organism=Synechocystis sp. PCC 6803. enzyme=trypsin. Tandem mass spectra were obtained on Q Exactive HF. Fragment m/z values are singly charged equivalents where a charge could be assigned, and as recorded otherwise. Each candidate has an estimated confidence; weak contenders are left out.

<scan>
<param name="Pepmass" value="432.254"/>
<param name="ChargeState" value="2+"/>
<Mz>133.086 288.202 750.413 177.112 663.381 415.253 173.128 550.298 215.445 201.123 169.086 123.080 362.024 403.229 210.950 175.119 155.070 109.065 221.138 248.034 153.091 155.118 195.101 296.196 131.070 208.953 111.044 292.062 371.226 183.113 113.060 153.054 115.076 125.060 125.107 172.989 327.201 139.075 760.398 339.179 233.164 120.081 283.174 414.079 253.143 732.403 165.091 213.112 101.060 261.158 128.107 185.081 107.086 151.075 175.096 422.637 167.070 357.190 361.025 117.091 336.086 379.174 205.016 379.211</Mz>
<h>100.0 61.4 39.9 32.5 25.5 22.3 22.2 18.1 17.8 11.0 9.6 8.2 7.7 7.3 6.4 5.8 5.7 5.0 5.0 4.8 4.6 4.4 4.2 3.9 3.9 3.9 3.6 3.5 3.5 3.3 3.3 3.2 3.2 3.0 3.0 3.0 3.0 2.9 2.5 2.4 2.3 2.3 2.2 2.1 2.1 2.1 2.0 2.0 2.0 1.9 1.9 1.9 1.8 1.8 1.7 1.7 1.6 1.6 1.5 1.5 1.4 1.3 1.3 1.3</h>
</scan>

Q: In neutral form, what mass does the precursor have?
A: 862.493 Da, i.e. (m/z − 1.00728) × 2.

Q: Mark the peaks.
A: y_2 = 288.202, y_6 = 750.413, y_5 = 663.381, a_2 = 173.128, y_4 = 550.298, b_2 = 201.123, y_3 = 403.229, y_1 = 175.119, b_3-H2O = 296.196, b_2-H2O = 183.113, imm F = 120.081, y_6-H2O = 732.403

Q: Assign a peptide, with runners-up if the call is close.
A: LSLFDIR (confidence 99%)

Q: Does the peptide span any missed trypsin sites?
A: Count: 0.

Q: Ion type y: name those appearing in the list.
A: y1, y2, y3, y4, y5 and y6.

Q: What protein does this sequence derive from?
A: UDP-N-acetylmuramoyl-tripeptide--D-alanyl-D-alanine ligase (murF, P45450), residues 5 to 11.

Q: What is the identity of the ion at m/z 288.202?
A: It is y_2 at m/z 288.202: the last 2 residues (IR), charge 1+.